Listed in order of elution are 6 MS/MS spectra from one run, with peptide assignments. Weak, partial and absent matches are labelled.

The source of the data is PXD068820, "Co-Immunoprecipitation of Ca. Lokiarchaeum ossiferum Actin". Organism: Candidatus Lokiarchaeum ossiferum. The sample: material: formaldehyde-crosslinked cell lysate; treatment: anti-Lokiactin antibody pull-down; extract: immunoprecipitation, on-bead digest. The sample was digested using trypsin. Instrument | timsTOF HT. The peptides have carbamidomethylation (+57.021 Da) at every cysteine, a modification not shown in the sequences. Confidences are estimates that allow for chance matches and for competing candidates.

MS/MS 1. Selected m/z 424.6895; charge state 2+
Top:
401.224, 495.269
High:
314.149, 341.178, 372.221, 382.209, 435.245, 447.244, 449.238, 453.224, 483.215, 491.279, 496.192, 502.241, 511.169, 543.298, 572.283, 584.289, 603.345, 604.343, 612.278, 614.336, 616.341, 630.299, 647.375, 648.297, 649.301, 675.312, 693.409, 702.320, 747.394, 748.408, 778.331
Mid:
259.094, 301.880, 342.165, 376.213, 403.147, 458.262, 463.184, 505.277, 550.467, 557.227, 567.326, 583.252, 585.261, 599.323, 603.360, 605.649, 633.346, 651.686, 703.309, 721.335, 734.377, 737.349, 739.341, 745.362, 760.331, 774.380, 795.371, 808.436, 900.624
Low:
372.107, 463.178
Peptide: AEGKWEE (prob. 50%)
Fragment ions: 648.297: y5, 572.283: b5, 630.299: y5-H2O, 463.184: y3, 342.165: b6-H2O++, 259.094: y2-H2O

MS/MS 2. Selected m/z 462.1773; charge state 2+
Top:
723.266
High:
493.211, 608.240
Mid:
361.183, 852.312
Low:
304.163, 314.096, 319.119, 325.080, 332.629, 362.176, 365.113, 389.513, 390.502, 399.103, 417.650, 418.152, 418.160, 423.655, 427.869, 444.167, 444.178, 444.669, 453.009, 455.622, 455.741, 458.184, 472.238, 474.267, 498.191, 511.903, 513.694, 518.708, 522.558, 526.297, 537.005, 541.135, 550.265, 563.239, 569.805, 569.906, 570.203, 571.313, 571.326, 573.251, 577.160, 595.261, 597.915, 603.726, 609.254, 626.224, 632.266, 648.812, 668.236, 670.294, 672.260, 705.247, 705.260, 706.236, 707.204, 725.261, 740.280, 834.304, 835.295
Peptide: none found

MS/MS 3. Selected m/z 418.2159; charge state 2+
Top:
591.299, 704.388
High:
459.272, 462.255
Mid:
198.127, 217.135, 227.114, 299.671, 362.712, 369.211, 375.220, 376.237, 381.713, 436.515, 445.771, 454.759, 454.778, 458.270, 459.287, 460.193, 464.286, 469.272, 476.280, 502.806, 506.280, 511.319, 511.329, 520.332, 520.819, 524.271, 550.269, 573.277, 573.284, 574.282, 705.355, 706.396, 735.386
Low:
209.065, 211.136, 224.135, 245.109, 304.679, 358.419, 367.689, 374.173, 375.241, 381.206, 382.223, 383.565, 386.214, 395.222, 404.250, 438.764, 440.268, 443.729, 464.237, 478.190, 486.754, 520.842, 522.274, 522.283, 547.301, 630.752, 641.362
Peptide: MLESLDK (prob. 75%)
Fragment ions: 704.388: y6, 591.299: y5, 462.255: y4, 574.282: b5, 573.284: y5-H2O, 375.220: y3, 217.135: a2, 374.173: b3, 245.109: y2-NH3

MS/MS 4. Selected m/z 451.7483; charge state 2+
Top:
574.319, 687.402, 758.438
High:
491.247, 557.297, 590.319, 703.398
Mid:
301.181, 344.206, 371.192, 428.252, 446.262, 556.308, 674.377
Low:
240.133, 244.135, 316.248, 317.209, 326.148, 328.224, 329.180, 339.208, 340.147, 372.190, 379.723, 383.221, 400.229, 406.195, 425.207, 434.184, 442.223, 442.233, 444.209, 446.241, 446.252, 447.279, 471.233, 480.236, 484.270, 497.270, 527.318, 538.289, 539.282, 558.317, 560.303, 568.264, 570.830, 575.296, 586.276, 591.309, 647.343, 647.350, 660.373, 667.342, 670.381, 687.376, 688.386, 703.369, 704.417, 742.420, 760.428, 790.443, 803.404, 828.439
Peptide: GSALQEIGK (prob. 80%)
Fragment ions: 687.402: y6, 574.319: y5, 758.438: y7, 557.297: y5-NH3, 446.262: y4, 556.308: y5-H2O, 371.192: int(LQE), 428.252: y4-H2O, 344.206: y6++, 329.180: b4, 670.381: y6-NH3, 828.439: y8-NH3, 586.276: b6, 379.723: y7++, 568.264: b6-H2O

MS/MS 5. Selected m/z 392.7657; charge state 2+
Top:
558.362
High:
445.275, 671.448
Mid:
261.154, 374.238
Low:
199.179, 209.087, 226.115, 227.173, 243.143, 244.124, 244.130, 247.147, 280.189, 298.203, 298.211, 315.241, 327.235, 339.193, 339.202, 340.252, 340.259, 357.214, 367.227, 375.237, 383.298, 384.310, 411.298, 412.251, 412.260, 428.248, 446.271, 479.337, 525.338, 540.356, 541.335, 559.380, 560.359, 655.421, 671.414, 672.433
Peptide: IILAINK (prob. 90%)
Bonds covered: 5 of 6 | Protein: Elongation factor 1-alpha (tuf, A0ABY6HQ50) | Protein positions: 148-154 | Order taken from the database: N6-K7
Fragment ions: 558.362: y5, 671.448: y6, 445.275: y4, 374.238: y3, 261.154: y2, 541.335: y5-NH3, 227.173: b2, 357.214: y3-NH3, 244.130: y2-NH3, 298.211: int(ILA), 340.259: b3, 428.248: y4-NH3, 243.143: y2-H2O, 199.179: a2, 411.298: b4, 412.251: int(LAIN), 383.298: a4

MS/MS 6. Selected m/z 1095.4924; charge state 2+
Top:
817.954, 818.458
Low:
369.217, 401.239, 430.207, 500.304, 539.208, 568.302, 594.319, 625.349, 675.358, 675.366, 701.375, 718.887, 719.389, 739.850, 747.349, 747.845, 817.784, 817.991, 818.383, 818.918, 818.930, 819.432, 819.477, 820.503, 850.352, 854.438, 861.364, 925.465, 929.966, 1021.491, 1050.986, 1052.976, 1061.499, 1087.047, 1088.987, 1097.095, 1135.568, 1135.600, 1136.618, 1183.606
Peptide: no confident match